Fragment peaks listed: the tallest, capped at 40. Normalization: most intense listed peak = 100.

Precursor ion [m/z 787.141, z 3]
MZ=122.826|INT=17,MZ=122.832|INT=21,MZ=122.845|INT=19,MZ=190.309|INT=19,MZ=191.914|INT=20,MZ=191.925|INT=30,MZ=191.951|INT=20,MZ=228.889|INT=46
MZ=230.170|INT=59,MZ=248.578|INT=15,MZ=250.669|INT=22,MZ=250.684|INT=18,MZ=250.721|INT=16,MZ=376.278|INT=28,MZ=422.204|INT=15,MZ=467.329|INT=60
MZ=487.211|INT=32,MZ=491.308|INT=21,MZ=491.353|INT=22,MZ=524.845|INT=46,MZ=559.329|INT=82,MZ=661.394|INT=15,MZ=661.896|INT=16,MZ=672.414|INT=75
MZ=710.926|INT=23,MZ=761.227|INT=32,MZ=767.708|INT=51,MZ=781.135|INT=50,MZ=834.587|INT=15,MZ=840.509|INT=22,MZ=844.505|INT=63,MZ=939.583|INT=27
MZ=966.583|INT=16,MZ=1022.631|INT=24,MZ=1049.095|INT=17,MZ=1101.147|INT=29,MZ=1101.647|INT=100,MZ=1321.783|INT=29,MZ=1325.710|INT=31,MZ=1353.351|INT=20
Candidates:
* (+229.16)-SLEIPAVVGTDDVTK(+229.16)K(+229.16): 0.99
PTMs: a TMT 6/10/11-plex tag on the N-terminus, a TMT 6/10/11-plex tag on K15 and a TMT 6/10/11-plex tag on K16; Chemical formula: C97[13C]12H186N21[15N]3O32; Calculated mass: 2358.3979 Da; Share of listed intensity explained: 48%; Bond coverage: 9 of 15; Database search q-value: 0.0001
Annotation:
MZ=122.826|INT=17 <?>,MZ=122.832|INT=21 <?>,MZ=122.845|INT=19 <?>,MZ=190.309|INT=19 <?>,MZ=191.914|INT=20 <?>,MZ=191.925|INT=30 <?>,MZ=191.951|INT=20 <?>,MZ=228.889|INT=46 <?>
MZ=230.170|INT=59 <whole tag>,MZ=248.578|INT=15 <?>,MZ=250.669|INT=22 <?>,MZ=250.684|INT=18 <?>,MZ=250.721|INT=16 <?>,MZ=376.278|INT=28 <y1>,MZ=422.204|INT=15 <?>,MZ=467.329|INT=60 <y4++>
MZ=487.211|INT=32 <?>,MZ=491.308|INT=21 <?>,MZ=491.353|INT=22 <?>,MZ=524.845|INT=46 <y5++>,MZ=559.329|INT=82 <b3>,MZ=661.394|INT=15 <y8++>,MZ=661.896|INT=16 <y8++ isotope>,MZ=672.414|INT=75 <b4>
MZ=710.926|INT=23 <y9++>,MZ=761.227|INT=32 <?>,MZ=767.708|INT=51 <?>,MZ=781.135|INT=50 <precursor-H2O+++>,MZ=834.587|INT=15 <y3>,MZ=840.509|INT=22 <b6>,MZ=844.505|INT=63 <y12++>,MZ=939.583|INT=27 <b7>
MZ=966.583|INT=16 <?>,MZ=1022.631|INT=24 <?>,MZ=1049.095|INT=17 <?>,MZ=1101.147|INT=29 <?>,MZ=1101.647|INT=100 <?>,MZ=1321.783|INT=29 <y8>,MZ=1325.710|INT=31 <?>,MZ=1353.351|INT=20 <?>

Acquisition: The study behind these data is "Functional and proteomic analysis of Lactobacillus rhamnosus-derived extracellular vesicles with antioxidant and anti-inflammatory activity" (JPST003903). Organism of origin: Lacticaseibacillus rhamnosus. Vesicles lysed in 8 M urea, reduced with DTT, alkylated with iodoacetamide, trypsin digested, C18 desalted, TMT 6-plex labelled and pooled; nano-LC on PepMap C18 50 cm, 180 min gradient, Orbitrap Exploris 480. Recorded for this sample: strain: BS-Pro-8 (KCTC 15876BP); material: bacterial vesicles (extracellular vesicles and cell-derived vesicles, pooled); method: TMT 6-plex, nano-LC C18, Orbitrap Exploris 480; tmt channels: extracellular vesicles and cell-derived vesicles. Peptides were produced with trypsin as the protease. The spectra were recorded with HCD fragmentation.